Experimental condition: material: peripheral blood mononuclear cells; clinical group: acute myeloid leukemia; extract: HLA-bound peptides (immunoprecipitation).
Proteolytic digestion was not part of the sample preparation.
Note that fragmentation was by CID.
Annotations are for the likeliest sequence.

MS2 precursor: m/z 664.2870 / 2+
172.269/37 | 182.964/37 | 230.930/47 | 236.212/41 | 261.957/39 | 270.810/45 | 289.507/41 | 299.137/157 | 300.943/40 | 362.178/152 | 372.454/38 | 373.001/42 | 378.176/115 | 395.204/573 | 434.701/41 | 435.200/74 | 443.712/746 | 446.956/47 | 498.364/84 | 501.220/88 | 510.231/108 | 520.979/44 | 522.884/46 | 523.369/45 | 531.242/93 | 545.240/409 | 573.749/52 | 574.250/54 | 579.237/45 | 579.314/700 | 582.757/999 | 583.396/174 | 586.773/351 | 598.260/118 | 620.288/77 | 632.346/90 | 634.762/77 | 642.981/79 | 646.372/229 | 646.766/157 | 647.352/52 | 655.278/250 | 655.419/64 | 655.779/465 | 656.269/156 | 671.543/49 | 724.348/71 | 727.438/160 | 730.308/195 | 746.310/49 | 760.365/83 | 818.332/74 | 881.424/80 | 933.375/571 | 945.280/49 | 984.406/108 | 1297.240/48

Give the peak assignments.
m/z 299.137: a2
m/z 378.176: y3-NH3
m/z 395.204: y3
m/z 434.701: y7-H2O++
m/z 435.200: y7-NH3++
m/z 443.712: y7++
m/z 501.220: y8++
m/z 510.231: y4
m/z 545.240: b8++
m/z 573.749: b9++
m/z 574.250: y9-NH3++
m/z 582.757: y9++
m/z 598.260: b4
m/z 655.278: b5
m/z 655.779: precursor-NH3++
m/z 656.269: y5-NH3
m/z 730.308: y6
m/z 818.332: b6
m/z 933.375: b7
m/z 984.406: y8-NH3

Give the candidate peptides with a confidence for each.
{"YYDRGYDRGY": 0.99}

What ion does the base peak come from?
The ion at m/z 582.757 is y9++, corresponding to the last 9 residues (YDRGYDRGY), charge 2+.

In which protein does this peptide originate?
Transformer-2 protein homolog alpha (TRA2A, Q13595), residues 237 to 246; it is shared, with other genes numbering 1.

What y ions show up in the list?
y3, y4, y6, y7, y8 and y9.